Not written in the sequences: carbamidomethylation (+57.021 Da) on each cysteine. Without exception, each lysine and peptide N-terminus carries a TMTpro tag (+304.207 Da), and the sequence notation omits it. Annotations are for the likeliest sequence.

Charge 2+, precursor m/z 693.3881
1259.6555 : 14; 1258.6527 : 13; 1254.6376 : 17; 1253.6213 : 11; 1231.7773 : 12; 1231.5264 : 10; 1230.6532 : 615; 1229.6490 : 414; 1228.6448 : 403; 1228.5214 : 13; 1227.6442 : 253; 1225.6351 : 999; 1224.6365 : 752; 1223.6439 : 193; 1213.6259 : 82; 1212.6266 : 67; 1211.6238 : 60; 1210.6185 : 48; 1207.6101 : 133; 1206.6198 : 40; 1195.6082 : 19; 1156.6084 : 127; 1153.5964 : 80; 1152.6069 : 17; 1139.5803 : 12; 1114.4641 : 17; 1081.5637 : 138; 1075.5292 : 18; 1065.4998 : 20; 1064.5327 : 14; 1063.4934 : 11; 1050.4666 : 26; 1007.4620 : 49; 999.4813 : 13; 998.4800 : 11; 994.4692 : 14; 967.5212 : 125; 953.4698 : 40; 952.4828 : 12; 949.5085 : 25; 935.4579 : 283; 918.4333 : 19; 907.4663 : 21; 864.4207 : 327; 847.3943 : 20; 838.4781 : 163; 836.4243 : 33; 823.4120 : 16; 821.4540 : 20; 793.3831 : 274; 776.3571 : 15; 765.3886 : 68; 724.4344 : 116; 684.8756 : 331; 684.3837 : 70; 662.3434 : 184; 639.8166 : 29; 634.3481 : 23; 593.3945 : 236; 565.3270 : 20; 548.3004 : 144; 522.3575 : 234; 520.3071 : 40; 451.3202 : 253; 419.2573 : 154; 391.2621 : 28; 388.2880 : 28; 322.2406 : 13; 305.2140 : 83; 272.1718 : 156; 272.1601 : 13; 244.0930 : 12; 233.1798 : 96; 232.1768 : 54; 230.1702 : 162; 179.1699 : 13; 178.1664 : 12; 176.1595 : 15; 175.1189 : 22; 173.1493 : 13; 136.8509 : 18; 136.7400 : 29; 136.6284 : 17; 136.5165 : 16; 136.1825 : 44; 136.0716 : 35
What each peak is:
451.3202 → y1+ +K
522.3575 → y2+ +A
593.3945 → y3+ +A
724.4344 → y4+ +M
838.4781 → y5+ +N
967.5212 → y6+ +E
419.2573 → b1+ +N
548.3004 → b2+ +E
662.3434 → b3+ +N
793.3831 → b4+ +M
864.4207 → b5+ +A
935.4579 → b6+ +A
821.4540 → y5-NH3+
949.5085 → y6-H2O+
776.3571 → b4-NH3+
847.3943 → b5-NH3+
918.4333 → b6-NH3+
391.2621 → a1+
520.3071 → a2+
634.3481 → a3+
765.3886 → a4+
836.4243 → a5+
907.4663 → a6+
684.3837 → precursor-H2O++
684.8756 → precursor-NH3++
305.2140 → cleaved tag
Interpretation: NENMAAK
Conf.: firm
Also possible: none found
Modified residues: only the fixed ones; Molecular formula: C46[13C]14H102N12[15N]4O18S; Calculated mass: 1384.7630 Da; Error: -1.0 ppm; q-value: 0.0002; From protein: Guanine nucleotide-binding protein subunit beta-5 (Gnb5, P62881); Protein positions: 181-187; Organism: Mus musculus

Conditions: Sample organism: Mus musculus. Conditions of this sample: extract: streptavidin-enriched biotinylated proteins; fraction: fraction 5. The protease here was trypsin. Fragmentation technique: HCD.